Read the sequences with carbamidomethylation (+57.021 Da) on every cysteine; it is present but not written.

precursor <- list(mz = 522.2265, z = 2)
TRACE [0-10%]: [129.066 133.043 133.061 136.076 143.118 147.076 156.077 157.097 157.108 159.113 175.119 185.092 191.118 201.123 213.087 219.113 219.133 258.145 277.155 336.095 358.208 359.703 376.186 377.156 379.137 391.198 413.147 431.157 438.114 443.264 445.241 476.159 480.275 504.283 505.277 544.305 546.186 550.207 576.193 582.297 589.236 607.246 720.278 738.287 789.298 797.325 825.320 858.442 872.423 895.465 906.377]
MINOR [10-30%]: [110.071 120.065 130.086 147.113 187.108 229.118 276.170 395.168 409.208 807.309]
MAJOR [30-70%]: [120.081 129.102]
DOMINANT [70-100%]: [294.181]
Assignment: EQHPDMSVT
Confidence: 99%
Mods: none
Monoisotopic mass: 1042.4390 Da
Error: -0.5 ppm
Share of listed intensity explained: 24%
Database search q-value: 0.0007
Observed mass: 1042.438 Da
Cleavage: one end was not made by the enzyme
Residues whose order the peaks leave open: E1-H3, P4-D5
Fragment annotation: imm(H) = 110.071; y1 = 120.065; y2-H2O = 201.123; y2 = 219.133; b3-H2O = 377.156; b3 = 395.168; int(PDMS) = 431.157; b5-H2O = 589.236; b5 = 607.246; b6-H2O = 720.278; b6 = 738.287; a7 = 797.325; b7-H2O = 807.309; b7 = 825.320; b8-H2O = 906.377

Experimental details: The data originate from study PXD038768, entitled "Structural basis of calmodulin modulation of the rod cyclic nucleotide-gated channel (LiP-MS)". The biological source of the sample is Bos taurus. The sample: material: rod outer segment membranes. Proteins were subjected to digestion with trypsin. Spectra were recorded on Orbitrap Exploris 480 using HCD fragmentation.